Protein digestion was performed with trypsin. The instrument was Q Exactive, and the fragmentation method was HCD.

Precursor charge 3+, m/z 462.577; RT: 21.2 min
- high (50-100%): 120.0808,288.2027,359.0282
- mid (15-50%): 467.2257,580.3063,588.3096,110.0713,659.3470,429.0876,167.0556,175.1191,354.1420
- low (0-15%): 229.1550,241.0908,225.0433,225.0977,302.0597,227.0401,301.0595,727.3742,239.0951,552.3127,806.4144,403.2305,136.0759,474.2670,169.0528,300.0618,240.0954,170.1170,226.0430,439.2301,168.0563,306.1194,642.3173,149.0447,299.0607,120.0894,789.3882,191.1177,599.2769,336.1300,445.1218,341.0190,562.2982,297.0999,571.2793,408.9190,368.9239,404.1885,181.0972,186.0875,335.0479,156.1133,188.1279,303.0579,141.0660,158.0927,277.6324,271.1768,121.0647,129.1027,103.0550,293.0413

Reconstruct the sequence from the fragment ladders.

Precursor neutral mass is 1384.709 Da (m/z 462.577, charge state 3+).

y ions: C-terminus first, starting mass water plus a proton (19.018):
y1 175.1191: +156.1013 = R
y2 288.2027: +113.0836 = L/I
y3 403.2305: +115.0278 = D
y4 474.2670: +71.0365 = A
y5 588.3096: +114.0426 = N
y6 659.3470: +71.0374 = A
y7 806.4144: +147.0674 = F
End of the y ladder to MH+: 579.30 = a gap, not read here

b fragments, read from the N-terminus, starting with one proton (1.007):
b2 225.0977: +224.0904 = a mass that would fit H + S
b3 354.1420: +129.0443 = E
b4 467.2257: +113.0837 = L/I
b5 580.3063: +113.0806 = L/I
b6 727.3742: +147.0679 = F

These steps get as far as [gap 224.0904]ELLFANADLR, leaving the gaps open. Leu and Ile weigh the same, so both are written L.

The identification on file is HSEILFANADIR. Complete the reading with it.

- HS: calculated 224.091, observed 224.0904
Its calculated mass is 1384.710 Da, and the precursor gives 1384.709.

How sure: 99%
Fragment matches:
- 110.0713: Imm-H
- 120.0808: Imm-F
- 158.0927: y1-NH3
- 175.1191: y1
- 186.0875: internal-AN
- 225.0977: b2
- 271.1768: y2-NH3
- 288.2027: y2
- 336.1300: b3-H2O
- 354.1420: b3
- 403.2305: y3
- 439.2301: a4
- 467.2257: b4
- 474.2670: y4
- 552.3127: a5
- 562.2982: b5-H2O
- 571.2793: y5-NH3
- 580.3063: b5
- 588.3096: y5
- 642.3173: y6-NH3
- 659.3470: y6
- 727.3742: b6
- 789.3882: y7-NH3
- 806.4144: y7